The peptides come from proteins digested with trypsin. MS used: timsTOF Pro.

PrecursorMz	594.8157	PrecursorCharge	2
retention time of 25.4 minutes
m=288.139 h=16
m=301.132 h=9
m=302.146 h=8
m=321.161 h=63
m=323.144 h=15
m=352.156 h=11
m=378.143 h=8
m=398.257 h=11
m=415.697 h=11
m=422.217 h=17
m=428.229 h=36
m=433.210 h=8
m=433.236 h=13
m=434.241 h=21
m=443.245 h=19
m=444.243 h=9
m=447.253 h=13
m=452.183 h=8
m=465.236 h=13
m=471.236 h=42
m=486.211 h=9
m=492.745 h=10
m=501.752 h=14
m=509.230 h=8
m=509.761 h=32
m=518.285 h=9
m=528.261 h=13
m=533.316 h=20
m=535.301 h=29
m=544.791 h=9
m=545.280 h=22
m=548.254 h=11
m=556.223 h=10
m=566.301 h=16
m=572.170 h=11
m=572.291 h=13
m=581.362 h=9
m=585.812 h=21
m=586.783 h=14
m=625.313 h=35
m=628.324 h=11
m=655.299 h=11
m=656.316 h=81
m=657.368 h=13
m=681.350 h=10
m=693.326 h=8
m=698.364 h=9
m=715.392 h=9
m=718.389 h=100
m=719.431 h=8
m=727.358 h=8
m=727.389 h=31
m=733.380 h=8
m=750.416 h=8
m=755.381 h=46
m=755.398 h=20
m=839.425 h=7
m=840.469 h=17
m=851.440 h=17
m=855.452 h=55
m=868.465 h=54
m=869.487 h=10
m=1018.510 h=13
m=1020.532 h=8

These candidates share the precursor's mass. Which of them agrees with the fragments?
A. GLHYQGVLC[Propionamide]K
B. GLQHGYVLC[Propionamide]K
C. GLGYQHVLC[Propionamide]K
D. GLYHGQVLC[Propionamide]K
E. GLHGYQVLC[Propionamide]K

D (GLYHGQVLC[Propionamide]K). Matched b and y ions by option: 11 for A, 9 for B, 9 for C, 14 for D and 10 for E.

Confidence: secure, 99%
Fragment annotation: y2 +C[Propionamide]K = 321.161; y3 +L = 434.241; y4 +V = 533.316; y6 +GQ = 718.389; y7 +H = 855.452; y7 2+ = 428.229; y8 +Y = 1018.510; y8 2+ = 509.761; y9 2+ +L = 566.301; b4 = 471.236; b5 +G = 528.261; b6 +Q = 656.316; b7 +V = 755.381; b8 +L = 868.465; b8-NH3 = 851.440; a6 = 628.324; a7 = 727.389; a8 = 840.469; prec-H2O 2+ = 585.812; int LC[Propionamide] = 288.139; int YH = 301.132; int HGQ = 323.144; int HGQV = 422.217; int YHGQ = 486.211